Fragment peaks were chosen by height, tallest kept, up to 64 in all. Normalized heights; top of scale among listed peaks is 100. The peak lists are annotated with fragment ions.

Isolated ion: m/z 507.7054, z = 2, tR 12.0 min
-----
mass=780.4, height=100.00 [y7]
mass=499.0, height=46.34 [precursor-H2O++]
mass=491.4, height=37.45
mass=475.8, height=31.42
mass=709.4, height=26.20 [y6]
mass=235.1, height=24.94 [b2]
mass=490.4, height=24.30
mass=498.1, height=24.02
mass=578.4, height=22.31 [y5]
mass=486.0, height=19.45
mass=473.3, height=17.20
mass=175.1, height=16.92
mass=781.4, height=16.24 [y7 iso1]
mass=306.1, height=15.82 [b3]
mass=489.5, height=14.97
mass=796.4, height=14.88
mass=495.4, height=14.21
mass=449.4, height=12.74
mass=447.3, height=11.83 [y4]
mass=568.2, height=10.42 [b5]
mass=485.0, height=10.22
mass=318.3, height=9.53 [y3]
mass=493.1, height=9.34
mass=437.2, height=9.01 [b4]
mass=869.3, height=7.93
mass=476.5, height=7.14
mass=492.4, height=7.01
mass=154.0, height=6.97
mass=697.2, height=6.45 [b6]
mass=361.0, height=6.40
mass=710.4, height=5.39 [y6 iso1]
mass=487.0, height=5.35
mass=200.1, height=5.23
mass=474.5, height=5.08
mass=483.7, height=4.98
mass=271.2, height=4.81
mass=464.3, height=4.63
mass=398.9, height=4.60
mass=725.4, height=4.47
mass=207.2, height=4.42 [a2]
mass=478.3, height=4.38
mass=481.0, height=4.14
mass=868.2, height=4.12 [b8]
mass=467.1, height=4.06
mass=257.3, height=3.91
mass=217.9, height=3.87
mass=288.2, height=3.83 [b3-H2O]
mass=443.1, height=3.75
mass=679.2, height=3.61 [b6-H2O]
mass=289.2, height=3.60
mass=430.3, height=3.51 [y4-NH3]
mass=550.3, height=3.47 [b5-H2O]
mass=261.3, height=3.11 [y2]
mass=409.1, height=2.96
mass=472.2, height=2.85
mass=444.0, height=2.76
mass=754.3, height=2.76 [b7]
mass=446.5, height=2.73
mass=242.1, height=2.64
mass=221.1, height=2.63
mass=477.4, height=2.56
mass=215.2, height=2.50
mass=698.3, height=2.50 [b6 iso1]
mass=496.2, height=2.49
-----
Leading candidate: SM(+15.99)AMMEGNK
Est. probability: 0.99
Elemental formula: C38H67N11O15S3
Precursor error: -1.7 ppm
Explained intensity: 47%
Bonds covered: 7 of 8
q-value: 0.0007
Precursor neutral mass: 1013.396 Da
Order taken from the database: S1-M2

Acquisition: Taxon: Bacteroides thetaiotaomicron. Sample conditions: strain: 3731. Digested with trypsin. Fragmentation: CID; instrument: LTQ Orbitrap Classic. Low-resolution MS/MS; allow 0.5 m/z on fragment masses.